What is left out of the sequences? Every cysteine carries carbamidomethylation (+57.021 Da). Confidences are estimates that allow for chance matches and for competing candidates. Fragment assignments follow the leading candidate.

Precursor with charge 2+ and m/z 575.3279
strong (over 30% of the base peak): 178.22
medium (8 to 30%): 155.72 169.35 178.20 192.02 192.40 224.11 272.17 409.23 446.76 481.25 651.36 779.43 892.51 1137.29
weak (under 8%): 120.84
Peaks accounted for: {"y2": 272.17, "y3": 409.23, "y6++": 446.76, "y4": 651.36, "y5": 779.43, "y6": 892.51}
Top candidate: GSILQK(gg)HPR
ID confidence: 99%
Next best: none
Modified residues: a diglycine remnant of ubiquitin on K6; Mass error: -0.2 ppm; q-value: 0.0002; Organism: Homo sapiens

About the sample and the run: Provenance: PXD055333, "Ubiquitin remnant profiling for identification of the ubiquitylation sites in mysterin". The sample analysed here came from Homo sapiens. Sample conditions: strain: HEK293T; material: cells; genotype: mysterin ATPase mutant (K2426A/K2775A) overexpression; extract: K-ε-GG ubiquitin remnant peptide enrichment. Enzyme used for proteolysis: trypsin. Precursors were fragmented using HCD; instrument: Orbitrap Fusion Lumos.